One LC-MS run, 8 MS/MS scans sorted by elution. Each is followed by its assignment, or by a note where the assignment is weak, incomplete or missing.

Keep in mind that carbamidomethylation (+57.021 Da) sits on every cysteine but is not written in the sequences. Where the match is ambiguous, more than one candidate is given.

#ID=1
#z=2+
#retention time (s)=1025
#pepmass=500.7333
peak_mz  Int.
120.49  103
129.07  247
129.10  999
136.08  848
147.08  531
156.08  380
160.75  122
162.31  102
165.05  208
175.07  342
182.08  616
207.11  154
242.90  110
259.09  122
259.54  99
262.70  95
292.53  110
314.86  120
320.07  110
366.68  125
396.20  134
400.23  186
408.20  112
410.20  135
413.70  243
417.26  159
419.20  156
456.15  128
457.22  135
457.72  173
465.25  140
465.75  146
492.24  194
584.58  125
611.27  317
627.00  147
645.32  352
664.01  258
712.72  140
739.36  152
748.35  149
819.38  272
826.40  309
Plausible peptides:
- SSSKDKDAY, 95%
Explained intensity: 41%
Ion assignments: y1 +Y 182.08, y5 611.27, y6 +K 739.36, y7 +S 826.40, y7++ 413.70, y8++ +S 457.22, b2 +SS 175.07, b7 748.35, b8 +A 819.38, b8++ 410.20, a2 147.08, Y immonium 136.08

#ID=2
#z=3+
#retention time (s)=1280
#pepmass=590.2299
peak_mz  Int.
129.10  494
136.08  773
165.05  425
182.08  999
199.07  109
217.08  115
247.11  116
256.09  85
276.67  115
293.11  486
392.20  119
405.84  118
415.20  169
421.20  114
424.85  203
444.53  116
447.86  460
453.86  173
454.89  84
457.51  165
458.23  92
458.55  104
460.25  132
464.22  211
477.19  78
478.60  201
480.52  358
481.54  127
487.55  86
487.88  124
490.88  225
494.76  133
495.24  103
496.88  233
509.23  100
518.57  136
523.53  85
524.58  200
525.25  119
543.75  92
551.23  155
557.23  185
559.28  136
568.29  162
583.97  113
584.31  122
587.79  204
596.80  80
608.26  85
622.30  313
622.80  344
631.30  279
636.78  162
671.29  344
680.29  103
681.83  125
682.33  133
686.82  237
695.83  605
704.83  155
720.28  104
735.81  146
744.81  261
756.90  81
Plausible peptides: not identified

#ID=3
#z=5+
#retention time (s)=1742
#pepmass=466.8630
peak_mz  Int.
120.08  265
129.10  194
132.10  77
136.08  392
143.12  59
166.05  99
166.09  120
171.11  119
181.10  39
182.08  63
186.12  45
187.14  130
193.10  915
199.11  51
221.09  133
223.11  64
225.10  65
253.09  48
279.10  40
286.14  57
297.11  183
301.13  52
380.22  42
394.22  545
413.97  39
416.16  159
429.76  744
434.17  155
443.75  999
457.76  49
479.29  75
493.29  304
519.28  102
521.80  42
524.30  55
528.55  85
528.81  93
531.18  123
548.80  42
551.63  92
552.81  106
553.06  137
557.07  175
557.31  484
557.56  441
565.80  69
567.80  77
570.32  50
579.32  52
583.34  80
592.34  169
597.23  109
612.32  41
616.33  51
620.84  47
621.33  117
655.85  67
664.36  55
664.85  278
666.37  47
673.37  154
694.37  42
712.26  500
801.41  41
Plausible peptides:
- NRRFVNVVPTFGKKKGPNANS, 90%
Explained intensity: 29%
Ion assignments: y13++ 673.37, b6++ 394.22, b7++ +V 443.75, b8++ +V 493.29, b10++ +PT 592.34, y11-NH3++ 565.80, y12-NH3++ 616.33, y13-H2O++ 664.36, y13-NH3++ 664.85, b10-H2O++ 583.34, F immonium 120.08

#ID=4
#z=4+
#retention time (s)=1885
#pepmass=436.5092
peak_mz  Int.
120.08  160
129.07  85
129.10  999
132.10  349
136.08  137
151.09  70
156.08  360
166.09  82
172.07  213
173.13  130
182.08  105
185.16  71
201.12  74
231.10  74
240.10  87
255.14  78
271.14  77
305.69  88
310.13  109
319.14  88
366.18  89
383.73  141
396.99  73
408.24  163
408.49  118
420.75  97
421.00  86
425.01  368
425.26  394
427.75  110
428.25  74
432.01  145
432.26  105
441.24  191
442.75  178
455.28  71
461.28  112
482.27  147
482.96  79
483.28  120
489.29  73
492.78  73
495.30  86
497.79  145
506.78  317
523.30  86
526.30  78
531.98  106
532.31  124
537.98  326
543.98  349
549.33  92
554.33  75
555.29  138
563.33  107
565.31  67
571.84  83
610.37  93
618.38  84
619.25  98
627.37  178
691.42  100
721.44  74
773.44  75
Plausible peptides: no confident match

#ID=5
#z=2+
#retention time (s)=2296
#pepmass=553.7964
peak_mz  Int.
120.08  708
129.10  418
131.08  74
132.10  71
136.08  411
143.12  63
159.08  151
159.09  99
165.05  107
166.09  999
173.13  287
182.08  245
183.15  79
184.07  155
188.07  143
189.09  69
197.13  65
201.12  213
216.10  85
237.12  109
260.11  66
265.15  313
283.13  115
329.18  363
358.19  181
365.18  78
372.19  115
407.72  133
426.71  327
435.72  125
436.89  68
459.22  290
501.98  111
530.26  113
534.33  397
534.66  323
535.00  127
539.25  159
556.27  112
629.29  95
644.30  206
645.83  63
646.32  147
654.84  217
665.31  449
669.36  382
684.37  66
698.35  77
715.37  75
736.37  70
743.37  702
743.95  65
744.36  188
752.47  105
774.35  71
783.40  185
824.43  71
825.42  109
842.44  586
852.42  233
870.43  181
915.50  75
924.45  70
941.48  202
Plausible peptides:
- TGGADKNVVVF, 98%
Explained intensity: 33%
Ion assignments: y1 +F 166.09, y2 +V 265.15, b2 +TG 159.08, b3 +G 216.10, b6 +ADK 530.26, b7 +N 644.30, b8 +V 743.37, b8++ 372.19, b9 +V 842.44, b9-H2O 824.43, b9-NH3 825.42, a2 131.08, F immonium 120.08

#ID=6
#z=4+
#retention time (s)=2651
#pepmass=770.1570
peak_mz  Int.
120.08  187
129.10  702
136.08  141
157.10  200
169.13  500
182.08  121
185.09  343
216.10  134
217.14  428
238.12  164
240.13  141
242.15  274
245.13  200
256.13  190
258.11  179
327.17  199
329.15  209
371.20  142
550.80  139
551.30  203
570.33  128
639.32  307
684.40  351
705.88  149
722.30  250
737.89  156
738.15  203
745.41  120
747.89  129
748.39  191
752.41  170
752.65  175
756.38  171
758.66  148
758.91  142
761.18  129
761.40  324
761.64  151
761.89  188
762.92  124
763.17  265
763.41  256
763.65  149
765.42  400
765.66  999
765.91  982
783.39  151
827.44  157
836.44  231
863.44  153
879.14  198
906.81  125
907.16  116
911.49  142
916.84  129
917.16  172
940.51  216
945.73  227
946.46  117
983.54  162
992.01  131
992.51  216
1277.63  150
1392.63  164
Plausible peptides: not identified

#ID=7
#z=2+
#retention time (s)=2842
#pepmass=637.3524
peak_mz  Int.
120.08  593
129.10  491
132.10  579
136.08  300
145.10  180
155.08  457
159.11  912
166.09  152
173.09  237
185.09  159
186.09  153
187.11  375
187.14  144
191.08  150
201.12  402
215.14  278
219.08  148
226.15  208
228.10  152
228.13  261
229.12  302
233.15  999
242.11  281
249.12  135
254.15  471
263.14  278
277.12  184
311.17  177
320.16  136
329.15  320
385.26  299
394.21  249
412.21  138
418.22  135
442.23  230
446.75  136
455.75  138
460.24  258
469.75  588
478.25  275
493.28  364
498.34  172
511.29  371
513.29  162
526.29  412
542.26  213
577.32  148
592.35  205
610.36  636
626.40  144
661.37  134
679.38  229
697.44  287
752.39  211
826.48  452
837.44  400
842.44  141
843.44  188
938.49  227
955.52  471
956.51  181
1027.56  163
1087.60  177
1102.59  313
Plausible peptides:
- SVPGVGTVVSGTTL, 90%
Explained intensity: 28%
Ion assignments: y1 +L 132.10, y2 +T 233.15, y5 +SGT 478.25, y6 +V 577.32, y12 1087.60, b2 +SV 187.11, y2-H2O 215.14, y5-H2O 460.24, b8-H2O 679.38, a2 159.11, internal-VPG 254.15, internal-PGVG 311.17, internal-PGVGTV 511.29

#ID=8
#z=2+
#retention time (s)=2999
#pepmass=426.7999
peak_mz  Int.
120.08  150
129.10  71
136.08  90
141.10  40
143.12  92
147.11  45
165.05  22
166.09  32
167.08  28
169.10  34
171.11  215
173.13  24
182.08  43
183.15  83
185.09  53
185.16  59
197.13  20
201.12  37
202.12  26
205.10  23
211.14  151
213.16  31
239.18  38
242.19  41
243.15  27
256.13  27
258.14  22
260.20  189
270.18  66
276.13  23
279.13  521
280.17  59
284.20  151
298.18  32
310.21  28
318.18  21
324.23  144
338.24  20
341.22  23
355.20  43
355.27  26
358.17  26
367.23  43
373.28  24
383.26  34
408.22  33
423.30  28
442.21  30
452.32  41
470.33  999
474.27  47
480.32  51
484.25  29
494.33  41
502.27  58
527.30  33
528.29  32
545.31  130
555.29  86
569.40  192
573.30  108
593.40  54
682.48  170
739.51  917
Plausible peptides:
- IGLVPILK, 90%
Explained intensity: 65%
Ion assignments: y1 +K 147.11, y2 +L 260.20, y3 +I 373.28, y4 +P 470.33, y5 +V 569.40, y6 +L 682.48, y7 +G 739.51, b2 +IG 171.11, b3 +L 284.20, b4 +V 383.26, b5 +P 480.32, b6 +I 593.40, y1-H2O 129.10, y2-H2O 242.19, y3-H2O 355.27, y4-H2O 452.32, a2 143.12, internal-PI-CO 183.15, internal-LV-CO 185.16, internal-VP 197.13, internal-PI 211.14, internal-LV 213.16, internal-GLV 270.18, internal-LVP 310.21, internal-PIL 324.23, internal-GLVP 367.23, internal-LVPI 423.30

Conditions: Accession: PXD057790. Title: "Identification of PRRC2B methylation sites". The sample derives from Homo sapiens. Recorded for this sample: strain: HEK 293T; extract: chymotrypsin digest. enzyme=chymotrypsin. Measured on Q Exactive (HCD).